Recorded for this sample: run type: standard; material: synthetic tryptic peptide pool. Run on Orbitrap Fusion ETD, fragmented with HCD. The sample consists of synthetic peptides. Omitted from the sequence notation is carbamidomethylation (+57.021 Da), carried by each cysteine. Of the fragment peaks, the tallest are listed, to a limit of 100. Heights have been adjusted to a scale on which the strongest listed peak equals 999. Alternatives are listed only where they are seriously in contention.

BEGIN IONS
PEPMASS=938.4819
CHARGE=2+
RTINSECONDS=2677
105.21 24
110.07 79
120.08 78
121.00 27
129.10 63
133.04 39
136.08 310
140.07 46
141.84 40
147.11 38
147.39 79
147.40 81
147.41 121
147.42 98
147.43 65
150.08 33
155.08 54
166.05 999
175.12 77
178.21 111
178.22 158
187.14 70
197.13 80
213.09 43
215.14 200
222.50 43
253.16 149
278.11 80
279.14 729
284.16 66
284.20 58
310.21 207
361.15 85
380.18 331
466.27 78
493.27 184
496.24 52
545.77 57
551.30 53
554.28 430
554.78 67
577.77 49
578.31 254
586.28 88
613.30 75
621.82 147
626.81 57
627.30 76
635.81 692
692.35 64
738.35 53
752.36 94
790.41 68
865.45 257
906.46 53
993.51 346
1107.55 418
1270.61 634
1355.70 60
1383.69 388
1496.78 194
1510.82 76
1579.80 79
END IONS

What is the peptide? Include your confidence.
VVSAHGSNLQNYILTLM[+15.9949] (prob. 99%)

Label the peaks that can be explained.
110.07 (Imm-H) | 136.08 (Imm-Y) | 166.05 (y1) | 215.14 (y2-CH4SO) | 278.11 (NY internal) | 279.14 (y2) | 380.18 (y3) | 493.27 (y4) | 545.77 (b11-NH3++) | 551.30 (b6) | 554.28 (b11++) | 554.78 (b11++ M+1) | 626.81 (b12-H2O++) | 627.30 (b12-NH3++) | 635.81 (b12++) | 692.35 (b13++) | 752.36 (b8) | 790.41 (b15-H2O++) | 865.45 (b9) | 993.51 (b10) | 1107.55 (b11) | 1270.61 (b12) | 1355.70 (a13) | 1383.69 (b13) | 1496.78 (b14)

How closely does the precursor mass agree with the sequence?
Since the calculated m/z is 938.4853, the error works out to -3.6 ppm.

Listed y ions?
y1, y2, y3 and y4.

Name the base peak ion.
Ion y1 is the peak at m/z 166.05: the last residue (M), charge 1+.